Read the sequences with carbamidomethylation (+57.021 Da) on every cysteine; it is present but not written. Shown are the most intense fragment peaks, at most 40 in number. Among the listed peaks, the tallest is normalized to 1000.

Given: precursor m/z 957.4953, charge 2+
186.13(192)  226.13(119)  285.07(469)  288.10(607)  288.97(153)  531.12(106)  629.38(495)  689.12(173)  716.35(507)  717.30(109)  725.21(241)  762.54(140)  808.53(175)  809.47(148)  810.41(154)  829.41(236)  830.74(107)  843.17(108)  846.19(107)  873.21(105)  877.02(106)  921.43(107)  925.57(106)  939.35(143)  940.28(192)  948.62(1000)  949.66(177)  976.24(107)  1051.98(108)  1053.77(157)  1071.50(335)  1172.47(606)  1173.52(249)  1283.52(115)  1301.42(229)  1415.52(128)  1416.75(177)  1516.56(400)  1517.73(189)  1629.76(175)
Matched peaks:
b2 186.13
b3 285.07
y2 288.10
y5 629.38
y6 716.35
y6 M+1 717.30
b7-NH3 725.21
y7 829.41
b8 843.17
b9-NH3 939.35
y8-H2O 940.28
precursor-H2O²⁺ 948.62
y9 1071.50
y10 1172.47
y10 M+1 1173.52
y11-H2O 1283.52
y11 1301.42
y12 1415.52
y13 1516.56
y13 M+1 1517.73
y14 1629.76
Putative peptide: QGVITNETIELSPEDIR
Match confidence: very high
Other candidates: n/a
Molecular formula: C81H136N22O31
Monoisotopic mass: 1912.9742 Da
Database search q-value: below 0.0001
Protein: Electron transfer flavoprotein FAD-binding domain protein (etfA, D6GU06)
Protein positions: 175-191
Measured neutral mass: 1912.976 Da

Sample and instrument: Sample organism: Filifactor alocis. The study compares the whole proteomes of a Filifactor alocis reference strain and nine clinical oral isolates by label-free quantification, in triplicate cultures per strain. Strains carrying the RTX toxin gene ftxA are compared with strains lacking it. Plate-grown cells (FAA, anaerobic, 3 days) suspended in PBS, digested with PreOmics iST kit; nano-LC C18 (EASY-Spray) 110 min gradient, Orbitrap Fusion DDA, HCD ion trap MS/MS; pooled reference sample for Progenesis label-free quantification. Experimental condition: material: cells; medium: fastidious anaerobe agar; time: 3 days; extract: tryptic digest (PreOmics iST). Protein digestion was performed with trypsin. Run on Orbitrap Fusion, fragmented with HCD. Low-resolution MS/MS; allow 0.5 m/z on fragment masses.